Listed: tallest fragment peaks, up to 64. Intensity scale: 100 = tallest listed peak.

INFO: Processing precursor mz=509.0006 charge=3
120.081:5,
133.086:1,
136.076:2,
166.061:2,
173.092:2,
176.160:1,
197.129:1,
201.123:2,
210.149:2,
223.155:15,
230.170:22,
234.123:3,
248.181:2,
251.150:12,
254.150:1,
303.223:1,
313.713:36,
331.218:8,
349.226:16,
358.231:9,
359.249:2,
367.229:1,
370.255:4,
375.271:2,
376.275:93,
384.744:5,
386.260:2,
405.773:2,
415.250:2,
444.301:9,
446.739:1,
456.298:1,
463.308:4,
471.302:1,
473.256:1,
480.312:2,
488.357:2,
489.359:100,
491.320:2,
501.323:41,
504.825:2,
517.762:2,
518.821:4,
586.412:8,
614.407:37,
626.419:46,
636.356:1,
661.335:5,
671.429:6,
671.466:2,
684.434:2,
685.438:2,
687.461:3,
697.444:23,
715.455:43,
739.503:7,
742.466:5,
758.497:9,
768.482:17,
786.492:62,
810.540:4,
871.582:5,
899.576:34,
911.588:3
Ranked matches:
* (tmt)-TLGITALHIK(tmt): 0.99
Chemical formula: C65[13C]8H127N15[15N]2O17
Monoisotopic mass: 1523.9805 Da
Bond coverage: 9 of 9
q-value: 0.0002
Species: Drosophila melanogaster
Order not shown by the fragments: none
Peak identities:
  173.092 int(TA)
  223.155 int(LH-CO)
  230.170 tag ion
  251.150 int(LH)
  303.223 a1
  313.713 y3^2
  331.218 b1
  359.249 y1-NH3
  370.255 y4^2
  376.275 y1
  405.773 y5^2
  444.301 b2
  456.298 y6^2
  489.359 y2
  501.323 b3
  518.821 b8^2
  586.412 a4
  614.407 b4
  626.419 y3
  687.461 a5
  697.444 b5-H2O
  715.455 b5
  739.503 y4
  758.497 a6
  768.482 b6-H2O
  786.492 b6
  810.540 y5
  871.582 a7
  899.576 b7
  911.588 y6

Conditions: The sample material stems from Drosophila melanogaster. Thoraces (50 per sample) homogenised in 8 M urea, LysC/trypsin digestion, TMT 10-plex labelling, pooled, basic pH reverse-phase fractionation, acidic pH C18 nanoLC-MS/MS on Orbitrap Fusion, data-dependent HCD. Recorded for this sample: run type: fraction series; strain: w1118; material: thorax (skeletal muscle), male; mixed conditions: age 1 week and 8 weeks; fraction: 15. The sample was digested using trypsin. MS instrument: Orbitrap Fusion | fragmentation: HCD.